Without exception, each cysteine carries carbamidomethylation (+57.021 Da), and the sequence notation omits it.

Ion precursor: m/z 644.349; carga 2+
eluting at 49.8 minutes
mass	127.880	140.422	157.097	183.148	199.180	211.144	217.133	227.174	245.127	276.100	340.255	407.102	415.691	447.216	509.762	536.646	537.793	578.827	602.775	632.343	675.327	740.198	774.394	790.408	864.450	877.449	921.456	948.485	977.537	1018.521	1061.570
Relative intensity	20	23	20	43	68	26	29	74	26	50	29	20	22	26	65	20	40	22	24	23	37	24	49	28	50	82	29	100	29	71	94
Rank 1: VGIPFVIDNEGK
Estimated probability: 0.99
Formula: C59H94N14O18; Calculated mass: 1286.6871 Da; Explained intensity: 23%; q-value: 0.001; Protein: ATP-dependent Clp protease proteolytic subunit 1, mitochondrial (clpp-1, Q27539); Organism: Caenorhabditis elegans; Residues the ladder does not order: V1-G2, I7-D8, N9-K12
Explained peaks: y4 447.216, y6 +ID 675.327, y7 +V 774.394, y8 +F 921.456, y9 +P 1018.521, y9 2+ 509.762, b2 +VG 157.097

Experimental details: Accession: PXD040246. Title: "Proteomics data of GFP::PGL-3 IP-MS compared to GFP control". In terms of species, the sample is from Caenorhabditis elegans. Digestion was done with trypsin. Tandem mass spectra were obtained on Orbitrap Exploris 480 by means of HCD fragmentation.